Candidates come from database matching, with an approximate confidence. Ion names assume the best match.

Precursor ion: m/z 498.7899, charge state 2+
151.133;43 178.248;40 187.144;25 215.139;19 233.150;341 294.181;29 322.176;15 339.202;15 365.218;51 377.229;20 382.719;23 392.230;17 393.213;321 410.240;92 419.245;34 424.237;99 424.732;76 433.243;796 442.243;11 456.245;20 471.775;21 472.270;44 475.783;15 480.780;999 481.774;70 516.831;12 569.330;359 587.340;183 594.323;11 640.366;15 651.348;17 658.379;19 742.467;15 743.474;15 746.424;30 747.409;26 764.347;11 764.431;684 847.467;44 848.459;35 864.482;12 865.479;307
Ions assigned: 233.150 [y2 +TL], 587.340 [y6], 658.379 [y7 +A], 339.202 [b3 +QPL], 410.240 [b4 +A], 594.323 [b6 +PS], 651.348 [b7 +G], 764.431 [b8 +L], 865.479 [b9 +T], 215.139 [y2-H2O], 569.330 [y6-H2O], 640.366 [y7-H2O], 322.176 [b3-NH3], 392.230 [b4-H2O], 393.213 [b4-NH3], 746.424 [b8-H2O], 747.409 [b8-NH3], 847.467 [b9-H2O], 848.459 [b9-NH3], 456.245 [int. PSGLT]
Candidates:
1. QPLAPSGLTL - 99%
PTMs: none; Molecular formula: C45H77N11O14; Matched intensity: 51%; Stretches of unproven order: Q1-L3, P5-S6

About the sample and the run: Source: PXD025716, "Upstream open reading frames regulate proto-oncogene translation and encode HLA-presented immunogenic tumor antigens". The sample under study is from Homo sapiens. No protease was added before measurement. Method used for fragmentation: CID.